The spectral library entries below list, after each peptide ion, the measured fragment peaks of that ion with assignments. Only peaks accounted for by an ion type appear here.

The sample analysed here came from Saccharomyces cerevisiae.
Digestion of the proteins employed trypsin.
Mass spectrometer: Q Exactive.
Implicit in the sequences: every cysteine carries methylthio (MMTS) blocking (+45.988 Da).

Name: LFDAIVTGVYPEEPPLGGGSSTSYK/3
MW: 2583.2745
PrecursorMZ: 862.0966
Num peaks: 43
183.149 13 int(PL-CO)
199.107 11 y3++
211.144 7 int(PL)
227.102 30 int(PE)
228.133 3 int(LGG)
233.164 7 a2+
258.144 4 int(VTG)
300.155 11 int(DAI)
308.196 3 int(PPL)
310.174 7 y2+
334.139 12 int(FDA)
356.145 47 int(PEE)
376.184 17 b3+
390.166 4 int(YPE)
397.207 4 y3+
399.222 4 int(DAIV)
419.228 9 a4+
447.224 27 b4+
453.197 4 int(PEEP)
498.257 4 y4+
519.206 10 int(YPEE)
527.266 14 y11++
532.311 4 a5+
560.305 8 b5+
575.789 100 y12++
659.377 7 b6+
729.344 4 y7+
753.361 9 y15++
786.358 16 y8+
799.434 3 b8-H2O+
817.443 15 b8+
834.889 10 y16++
843.382 52 y9+
898.513 3 b9-H2O+
916.515 15 b9+
956.467 19 y10+
1004.465 3 y20-NH3++
1053.517 57 y11+
1132.560 4 y12-H2O+
1150.572 97 y12+
1279.620 5 y13+
1408.645 5 y14+
1505.723 17 y15+
Chance of being right: 0.99